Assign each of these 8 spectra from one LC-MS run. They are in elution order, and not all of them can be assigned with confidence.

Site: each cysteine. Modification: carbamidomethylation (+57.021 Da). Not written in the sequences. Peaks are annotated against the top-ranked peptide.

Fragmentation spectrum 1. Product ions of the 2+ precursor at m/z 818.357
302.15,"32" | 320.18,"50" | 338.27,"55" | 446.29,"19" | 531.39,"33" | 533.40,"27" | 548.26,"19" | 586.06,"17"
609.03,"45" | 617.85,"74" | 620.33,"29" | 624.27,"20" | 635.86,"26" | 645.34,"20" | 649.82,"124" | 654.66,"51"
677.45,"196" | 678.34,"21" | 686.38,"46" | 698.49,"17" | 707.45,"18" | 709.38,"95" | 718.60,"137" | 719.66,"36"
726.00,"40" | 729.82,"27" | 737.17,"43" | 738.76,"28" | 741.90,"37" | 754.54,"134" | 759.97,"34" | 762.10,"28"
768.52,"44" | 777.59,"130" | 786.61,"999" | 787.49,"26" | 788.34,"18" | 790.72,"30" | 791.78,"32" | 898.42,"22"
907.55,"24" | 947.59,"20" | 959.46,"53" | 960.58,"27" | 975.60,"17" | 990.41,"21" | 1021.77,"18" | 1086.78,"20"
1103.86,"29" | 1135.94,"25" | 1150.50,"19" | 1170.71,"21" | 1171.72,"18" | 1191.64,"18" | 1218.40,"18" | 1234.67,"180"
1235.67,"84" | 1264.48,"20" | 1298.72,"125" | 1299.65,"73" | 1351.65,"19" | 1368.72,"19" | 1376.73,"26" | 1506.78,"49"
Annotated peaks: y4 (446.29) | y5 +S (533.40) | y6 +S (620.33) | y7 +G (677.45) | y9 +TE (907.55) | y12 +PM[Oxidation]M[Oxidation] (1298.72) | y12^2+ (649.82) | y13^2+ +H (718.60) | y14^2+ +S (762.10) | b3 +LSH (338.27) | b8 (959.46) | y13-H2O^2+ (709.38) | b3-H2O (320.18) | y7 13C (678.34) | b8 13C (960.58) | y12 13C (1299.65)
Proposed sequence: LSHPM[Oxidation]M[Oxidation]TEGSSNQGK
How sure: 99%
Precursor neutral mass: 1634.699 Da

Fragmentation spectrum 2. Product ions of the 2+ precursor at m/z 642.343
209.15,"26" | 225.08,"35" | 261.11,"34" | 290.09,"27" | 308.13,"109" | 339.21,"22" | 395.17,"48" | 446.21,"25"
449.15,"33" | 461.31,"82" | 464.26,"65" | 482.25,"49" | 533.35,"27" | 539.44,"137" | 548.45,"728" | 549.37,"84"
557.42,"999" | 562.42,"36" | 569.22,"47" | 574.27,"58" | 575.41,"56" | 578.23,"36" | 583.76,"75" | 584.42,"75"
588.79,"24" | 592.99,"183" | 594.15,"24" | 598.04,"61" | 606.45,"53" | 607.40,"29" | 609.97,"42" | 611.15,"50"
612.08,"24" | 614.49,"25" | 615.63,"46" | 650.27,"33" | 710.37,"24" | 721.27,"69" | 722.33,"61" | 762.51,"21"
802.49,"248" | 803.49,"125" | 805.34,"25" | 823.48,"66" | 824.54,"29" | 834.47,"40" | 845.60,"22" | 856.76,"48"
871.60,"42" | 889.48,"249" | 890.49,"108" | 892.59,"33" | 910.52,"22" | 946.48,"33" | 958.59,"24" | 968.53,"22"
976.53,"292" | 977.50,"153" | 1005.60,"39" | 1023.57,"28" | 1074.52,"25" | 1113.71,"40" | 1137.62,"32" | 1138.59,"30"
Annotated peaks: y2 +NK (261.11) | y4 +SL (461.31) | y5 +L (574.27) | y7 +PM (802.49) | y8 +S (889.48) | y9 +S (976.53) | y10 +H (1113.71) | y10^2+ (557.42) | y11^2+ +A (592.99) | b3 +VAH (308.13) | b4 +S (395.17) | b5 +S (482.25) | b7 +PM (710.37) | b8 +L (823.48) | b9 +S (910.52) | b10 +L (1023.57) | b11 +N (1137.62) | y9-H2O (958.59) | y10-H2O^2+ (548.45) | b5-H2O (464.26) | b8-H2O (805.34) | b10-H2O (1005.60) | y7 13C (803.49) | b8 13C (824.54) | y8 13C (890.49) | y9 13C (977.50)
Proposed sequence: VAHSSPMLSLNK
How sure: 99%
Precursor neutral mass: 1282.671 Da

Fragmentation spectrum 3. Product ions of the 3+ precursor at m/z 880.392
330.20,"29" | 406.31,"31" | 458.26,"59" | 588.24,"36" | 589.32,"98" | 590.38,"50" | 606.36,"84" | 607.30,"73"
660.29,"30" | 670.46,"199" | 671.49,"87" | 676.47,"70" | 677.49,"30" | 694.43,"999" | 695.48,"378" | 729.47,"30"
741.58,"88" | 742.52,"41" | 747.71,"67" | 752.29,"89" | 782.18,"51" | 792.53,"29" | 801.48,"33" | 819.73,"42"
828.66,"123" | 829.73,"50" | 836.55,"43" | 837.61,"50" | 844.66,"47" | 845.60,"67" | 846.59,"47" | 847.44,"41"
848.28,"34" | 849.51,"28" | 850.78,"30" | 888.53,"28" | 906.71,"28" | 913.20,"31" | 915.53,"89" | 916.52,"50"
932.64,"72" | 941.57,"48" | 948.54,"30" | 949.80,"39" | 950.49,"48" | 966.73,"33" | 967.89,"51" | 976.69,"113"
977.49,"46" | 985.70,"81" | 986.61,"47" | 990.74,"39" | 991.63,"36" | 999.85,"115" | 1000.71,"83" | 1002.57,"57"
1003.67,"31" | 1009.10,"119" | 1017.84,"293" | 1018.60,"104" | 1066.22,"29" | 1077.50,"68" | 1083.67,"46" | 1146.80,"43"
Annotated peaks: y8 (670.46) | y9 +A (741.58) | y10 +S (828.66) | y11 +S (915.53) | y12 +S (1002.57) | y22^2+ (1017.84) | b5 (606.36) | b8 +PNM (948.54) | b9 +E (1077.50) | b19^2+ (985.70) | b3-NH3 (330.20) | b5-NH3 (589.32) | b19-H2O^2+ (976.69) | b5-NH3 13C (590.38) | y8 13C (671.49) | y9 13C (742.52) | y10 13C (829.73) | y11 13C (916.52) | y12 13C (1003.67)
Proposed sequence: QAM[Oxidation]QMPNMESQNSGSSSSAPAAAAAAK
How sure: 70%
Other possibilities: QAMQM[Oxidation]PNMESQNSGSSSSAPAAAAAAK [20%]
Localization is not certain.
Precursor neutral mass: 2638.154 Da

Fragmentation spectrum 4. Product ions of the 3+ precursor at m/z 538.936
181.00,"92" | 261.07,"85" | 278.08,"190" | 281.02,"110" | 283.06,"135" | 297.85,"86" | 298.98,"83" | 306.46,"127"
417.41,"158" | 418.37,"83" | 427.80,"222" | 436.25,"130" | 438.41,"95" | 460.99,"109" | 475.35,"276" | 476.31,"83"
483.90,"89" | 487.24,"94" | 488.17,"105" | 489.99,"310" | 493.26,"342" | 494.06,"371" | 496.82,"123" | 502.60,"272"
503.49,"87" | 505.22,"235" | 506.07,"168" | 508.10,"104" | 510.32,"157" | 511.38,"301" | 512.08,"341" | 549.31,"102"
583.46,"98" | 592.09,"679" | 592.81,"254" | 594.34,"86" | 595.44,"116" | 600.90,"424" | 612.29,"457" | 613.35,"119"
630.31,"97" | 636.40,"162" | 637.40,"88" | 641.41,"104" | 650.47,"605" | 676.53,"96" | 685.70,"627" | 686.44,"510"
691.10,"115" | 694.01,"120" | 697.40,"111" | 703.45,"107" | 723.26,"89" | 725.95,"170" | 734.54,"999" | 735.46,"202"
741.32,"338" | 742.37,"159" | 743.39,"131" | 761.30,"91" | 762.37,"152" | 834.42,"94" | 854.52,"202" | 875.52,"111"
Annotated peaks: y2 +NK (261.07) | y4 +TL (475.35) | y5 +H (612.29) | y6 +E (741.32) | y7 +I (854.52) | y7^2+ (427.80) | y8^2+ +M (493.26) | y10^2+ +QS (600.90) | y11^2+ +V (650.47) | y12^2+ +A (685.70) | y13^2+ +P (734.54) | y13^3+ (489.99) | b6 (630.31) | b7 +M (761.30) | y5-H2O (594.34) | y4 13C (476.31) | y5 13C (613.35) | y6 13C (742.37)
Proposed sequence: M[Oxidation]PAVQSMIEHTLNK
How sure: 99%
Precursor neutral mass: 1613.786 Da

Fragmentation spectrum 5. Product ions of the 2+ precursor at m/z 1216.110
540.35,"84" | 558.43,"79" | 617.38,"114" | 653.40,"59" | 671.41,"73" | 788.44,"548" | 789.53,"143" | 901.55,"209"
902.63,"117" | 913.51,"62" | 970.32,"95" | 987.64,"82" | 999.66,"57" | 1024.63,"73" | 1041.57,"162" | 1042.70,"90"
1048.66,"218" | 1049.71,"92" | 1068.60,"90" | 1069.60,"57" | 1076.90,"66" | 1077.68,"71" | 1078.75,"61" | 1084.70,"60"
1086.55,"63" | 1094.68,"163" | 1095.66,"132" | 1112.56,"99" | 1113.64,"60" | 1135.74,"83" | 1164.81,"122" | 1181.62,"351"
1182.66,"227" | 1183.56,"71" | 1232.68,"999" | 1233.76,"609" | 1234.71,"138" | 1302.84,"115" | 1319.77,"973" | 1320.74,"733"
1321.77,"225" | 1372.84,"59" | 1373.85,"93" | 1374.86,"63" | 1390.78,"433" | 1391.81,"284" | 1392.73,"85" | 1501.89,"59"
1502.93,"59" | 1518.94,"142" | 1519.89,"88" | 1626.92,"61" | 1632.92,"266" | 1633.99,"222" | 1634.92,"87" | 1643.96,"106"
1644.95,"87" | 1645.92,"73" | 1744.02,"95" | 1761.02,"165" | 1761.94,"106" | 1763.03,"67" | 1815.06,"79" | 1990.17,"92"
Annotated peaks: y6 (617.38) | y8 +GN (788.44) | y9 +L (901.55) | y10 +F (1048.66) | y11 +S (1135.74) | y12 +P (1232.68) | y13 +S (1319.77) | y14 +A (1390.78) | y15 +Q (1518.94) | y16 +N (1632.92) | y17 +Q (1761.02) | b5 (558.43) | b6 +I (671.41) | b8 +QN (913.51) | b9 +Q (1041.57) | b10 +A (1112.56) | b15 (1643.96) | b17 +GN (1815.06) | y14-H2O (1372.84) | y15-NH3 (1501.89) | b5-H2O (540.35) | b6-H2O (653.40) | b9-NH3 (1024.63) | b10-H2O (1094.68) | b11-H2O (1181.62) | b15-NH3 (1626.92) | a10 (1084.70) | y8 13C (789.53) | y9 13C (902.63) | b9 13C (1042.70) | y10 13C (1049.71) | b10 13C (1113.64) | y12 13C (1233.76) | y13 13C (1320.74) | y14 13C (1391.81) | y15-NH3 13C (1502.93) | y15 13C (1519.89) | y16 13C (1633.99) | b15 13C (1644.95) | y17 13C (1761.94)
Proposed sequence: IDTIDIQNQASPSFLGNGGQEVK
How sure: 99%
Precursor neutral mass: 2430.205 Da

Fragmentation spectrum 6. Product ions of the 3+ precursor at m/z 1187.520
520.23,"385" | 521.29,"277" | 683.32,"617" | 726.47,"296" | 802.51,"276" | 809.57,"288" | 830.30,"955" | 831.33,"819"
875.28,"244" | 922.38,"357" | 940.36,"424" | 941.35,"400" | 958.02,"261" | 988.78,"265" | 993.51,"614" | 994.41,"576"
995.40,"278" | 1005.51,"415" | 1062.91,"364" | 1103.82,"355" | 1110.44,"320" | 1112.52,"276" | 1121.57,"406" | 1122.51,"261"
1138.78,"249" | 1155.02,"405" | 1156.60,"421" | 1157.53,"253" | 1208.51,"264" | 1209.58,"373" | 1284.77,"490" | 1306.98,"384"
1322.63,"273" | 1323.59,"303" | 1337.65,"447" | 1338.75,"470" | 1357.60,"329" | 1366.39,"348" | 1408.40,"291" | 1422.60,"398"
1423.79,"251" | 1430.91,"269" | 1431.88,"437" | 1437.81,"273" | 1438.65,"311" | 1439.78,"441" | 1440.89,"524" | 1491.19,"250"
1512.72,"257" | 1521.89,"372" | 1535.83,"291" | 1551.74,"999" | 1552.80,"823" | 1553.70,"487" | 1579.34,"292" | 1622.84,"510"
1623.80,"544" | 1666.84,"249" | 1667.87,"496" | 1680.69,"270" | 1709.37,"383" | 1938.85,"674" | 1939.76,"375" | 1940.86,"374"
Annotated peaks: y5 (520.23) | y6 +Y (683.32) | y7 +F (830.30) | y8 +Y (993.51) | y9 +Q (1121.57) | y10 +S (1208.51) | y11 +N (1322.63) | y14 +DDN (1666.84) | y17 +GSQ (1938.85) | y20^2+ +TIA (1112.52) | b6 (726.47) | b8 +TI (940.36) | b11 +SFY (1337.65) | b12 +T (1438.65) | b14 +IA (1622.84) | b19^2+ (1062.91) | b23^2+ (1284.77) | b24^2+ +Y (1366.39) | b25^2+ +F (1439.78) | b10-H2O (1156.60) | b25-H2O^2+ (1430.91) | b16-H2O^2+ or b16-NH3^2+ (875.28) | y18^2+ or b18^2+ (1005.51) | y13 or b13 (1551.74) | y9 13C (1122.51) | b11 13C (1338.75) | b14 13C (1623.80) | y17 13C (1939.76)
Proposed sequence: SHM[Oxidation]PQETISFYTIAGSQDDNNSQYFYNGAMK
How sure: 98%
Precursor neutral mass: 3559.538 Da

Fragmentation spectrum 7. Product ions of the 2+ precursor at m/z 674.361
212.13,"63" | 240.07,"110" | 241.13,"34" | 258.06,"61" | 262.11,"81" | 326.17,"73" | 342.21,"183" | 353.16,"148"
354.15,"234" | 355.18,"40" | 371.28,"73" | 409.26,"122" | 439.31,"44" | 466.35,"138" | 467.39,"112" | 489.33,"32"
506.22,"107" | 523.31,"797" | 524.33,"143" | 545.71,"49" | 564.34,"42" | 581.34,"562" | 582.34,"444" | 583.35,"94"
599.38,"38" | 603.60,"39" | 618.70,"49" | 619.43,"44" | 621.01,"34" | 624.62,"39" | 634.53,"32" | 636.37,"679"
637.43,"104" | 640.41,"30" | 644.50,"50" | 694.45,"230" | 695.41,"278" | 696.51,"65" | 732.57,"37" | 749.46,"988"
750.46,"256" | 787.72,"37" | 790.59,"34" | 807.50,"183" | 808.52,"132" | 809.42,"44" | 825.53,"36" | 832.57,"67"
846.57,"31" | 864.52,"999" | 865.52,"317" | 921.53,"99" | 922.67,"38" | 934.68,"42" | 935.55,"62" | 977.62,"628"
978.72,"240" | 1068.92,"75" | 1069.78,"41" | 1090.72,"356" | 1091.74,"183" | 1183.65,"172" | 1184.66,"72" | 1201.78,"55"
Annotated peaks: y2 +DK (262.11) | y3 +F (409.26) | y4 +N (523.31) | y5 +I (636.37) | y6 +L (749.46) | y7 +D (864.52) | y8 +L (977.62) | y8^2+ (489.33) | y9 +I (1090.72) | b2 +QE (258.06) | b3 +I (371.28) | b5 +LD (599.38) | b7 +LI (825.53) | y4-NH3 (506.22) | y5-NH3 (619.43) | y7-H2O (846.57) | b2-H2O (240.07) | b3-H2O (353.16) | b3-NH3 (354.15) | b4-H2O (466.35) | b5-H2O (581.34) | b6-H2O (694.45) | b6-NH3 (695.41) | b7-H2O (807.50) | b8-H2O (921.53) | b10-H2O (1183.65) | b3-NH3 13C (355.18) | y4 13C (524.33) | y5 13C (637.43) | b6-NH3 13C (696.51) | y6 13C (750.46) | y7 13C (865.52) | y8 13C (978.72) | y9 13C (1091.74)
Proposed sequence: QEILDLINFDK
How sure: 99%
Precursor neutral mass: 1346.707 Da

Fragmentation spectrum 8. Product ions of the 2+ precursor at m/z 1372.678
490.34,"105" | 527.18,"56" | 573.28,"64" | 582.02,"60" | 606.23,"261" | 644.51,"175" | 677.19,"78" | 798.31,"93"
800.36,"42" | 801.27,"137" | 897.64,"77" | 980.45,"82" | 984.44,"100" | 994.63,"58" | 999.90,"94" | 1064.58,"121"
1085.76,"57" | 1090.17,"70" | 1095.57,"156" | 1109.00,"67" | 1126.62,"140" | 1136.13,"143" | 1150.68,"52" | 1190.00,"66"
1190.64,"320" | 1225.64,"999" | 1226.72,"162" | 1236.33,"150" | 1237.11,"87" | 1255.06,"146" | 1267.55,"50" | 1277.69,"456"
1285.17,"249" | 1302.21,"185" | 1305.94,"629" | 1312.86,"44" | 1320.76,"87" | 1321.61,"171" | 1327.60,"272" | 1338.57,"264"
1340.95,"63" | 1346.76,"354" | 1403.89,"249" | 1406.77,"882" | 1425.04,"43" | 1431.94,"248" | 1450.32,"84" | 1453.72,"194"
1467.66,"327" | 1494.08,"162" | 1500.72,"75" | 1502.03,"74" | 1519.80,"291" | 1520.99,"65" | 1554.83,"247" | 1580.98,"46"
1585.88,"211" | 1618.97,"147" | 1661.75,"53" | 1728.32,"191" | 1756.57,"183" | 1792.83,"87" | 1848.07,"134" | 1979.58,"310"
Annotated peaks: y5 (606.23) | y8 +FNI (980.45) | y10 +PI (1190.64) | y11 +S (1277.69) | y12 +E (1406.77) | y13 +I (1519.80) | y14 +V (1618.97) | y16 +DN (1848.07) | b9 (897.64) | b11 +DN (1126.62) | b12 +V (1225.64) | b13 +I (1338.57) | b14 +E (1467.66) | b15 +S (1554.83) | y4-NH3 (490.34) | b7-H2O (677.19) | b10-H2O (994.63) | b13-H2O (1320.76) | b13-NH3 (1321.61) | a10 (984.44) | b12 13C (1226.72) | y13 13C (1520.99)
Proposed sequence: [Gln->pyro-Glu]-QAATNIIDSDNVIESPIFNIVNMDK
How sure: 90%
Precursor neutral mass: 2743.341 Da

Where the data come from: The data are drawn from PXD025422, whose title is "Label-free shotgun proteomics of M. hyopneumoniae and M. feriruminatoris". Organisms in this study: Mesomycoplasma hyopneumoniae 232 and Mycoplasma feriruminatoris. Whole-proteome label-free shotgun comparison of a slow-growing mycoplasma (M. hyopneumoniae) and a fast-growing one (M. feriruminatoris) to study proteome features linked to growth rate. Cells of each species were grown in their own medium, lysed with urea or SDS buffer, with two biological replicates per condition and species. Experimental condition: strain: 232; material: cells; medium: Hayflick medium without glucose with 0.5% sodium pyruvate; time: 48 h growth. Proteolysis was carried out with trypsin. Tandem mass spectra were obtained on LTQ Orbitrap Velos by means of CID fragmentation. MS2 resolution: low (0.5 m/z tolerance).